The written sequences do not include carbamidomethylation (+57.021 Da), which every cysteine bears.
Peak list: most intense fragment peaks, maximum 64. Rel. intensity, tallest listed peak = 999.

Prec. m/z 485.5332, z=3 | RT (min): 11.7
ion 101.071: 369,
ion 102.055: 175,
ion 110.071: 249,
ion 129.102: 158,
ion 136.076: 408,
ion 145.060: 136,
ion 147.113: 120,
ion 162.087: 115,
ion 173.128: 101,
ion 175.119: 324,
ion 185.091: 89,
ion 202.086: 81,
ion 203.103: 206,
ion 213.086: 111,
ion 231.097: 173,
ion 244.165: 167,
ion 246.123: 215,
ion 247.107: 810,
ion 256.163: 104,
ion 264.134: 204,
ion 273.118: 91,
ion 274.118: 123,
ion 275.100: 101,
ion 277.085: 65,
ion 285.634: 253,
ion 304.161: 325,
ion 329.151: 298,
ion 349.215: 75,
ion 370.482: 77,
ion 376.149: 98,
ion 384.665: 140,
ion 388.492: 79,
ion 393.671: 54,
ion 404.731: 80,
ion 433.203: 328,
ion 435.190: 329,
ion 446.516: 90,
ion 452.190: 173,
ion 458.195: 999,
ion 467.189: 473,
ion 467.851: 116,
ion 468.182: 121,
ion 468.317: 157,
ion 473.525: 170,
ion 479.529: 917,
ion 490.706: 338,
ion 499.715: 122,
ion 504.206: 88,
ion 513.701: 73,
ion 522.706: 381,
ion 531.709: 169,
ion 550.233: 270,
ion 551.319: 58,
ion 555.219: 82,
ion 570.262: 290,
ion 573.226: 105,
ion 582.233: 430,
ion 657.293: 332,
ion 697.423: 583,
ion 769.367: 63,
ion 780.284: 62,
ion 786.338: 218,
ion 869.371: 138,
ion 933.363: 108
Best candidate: QYTEM[Oxidation]ESHEER, 99%
Theoretical neutral mass: 1453.5780 Da
Intensity explained: 61%
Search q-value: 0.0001
Precursor neutral mass: 1453.578 Da
Order not fixed by the main ion series: Q1-Y2
Ion assignments: 101.071 -> a1 | 102.055 -> imm. E | 110.071 -> imm. H | 136.076 -> imm. Y | 175.119 -> y1 | 203.103 -> int TE-CO | 213.086 -> int TE-H2O | 231.097 -> int TE | 264.134 -> a2 | 274.118 -> b2-H2O | 275.100 -> b2-NH3 | 277.085 -> int EM[Oxidation] | 285.634 -> y4²⁺ | 304.161 -> y2 | 329.151 -> y5²⁺ | 376.149 -> b3-NH3 | 384.665 -> y6-H2O²⁺ | 388.492 -> y9³⁺ | 393.671 -> y6²⁺ | 433.203 -> y3 | 435.190 -> y7-CH4SO²⁺ | 467.189 -> y7²⁺ | 479.529 -> prec-H2O³⁺ | 499.715 -> y8-CH4SO²⁺ | 504.206 -> b4-H2O | 522.706 -> y8-H2O²⁺ | 531.709 -> y8²⁺ | 550.233 -> y9-CH4SO²⁺ | 570.262 -> y4 | 573.226 -> y9-H2O²⁺ | 582.233 -> y9²⁺ | 657.293 -> y5 | 780.284 -> b6-H2O | 786.338 -> y6 | 869.371 -> y7-CH4SO | 933.363 -> y7

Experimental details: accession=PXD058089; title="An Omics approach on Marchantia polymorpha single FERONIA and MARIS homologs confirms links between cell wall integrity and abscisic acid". In terms of species, the sample is from Marchantia polymorpha. Sample conditions: run type: fraction series; material: thallus with rhizoids; pooled conditions: Tak-1, Tak-2, Mpfer-1, Mpmri-1; extract: strong cation exchange fractionation; fraction: SCX fraction 7. Digested with trypsin. Acquired on Q Exactive Plus with HCD.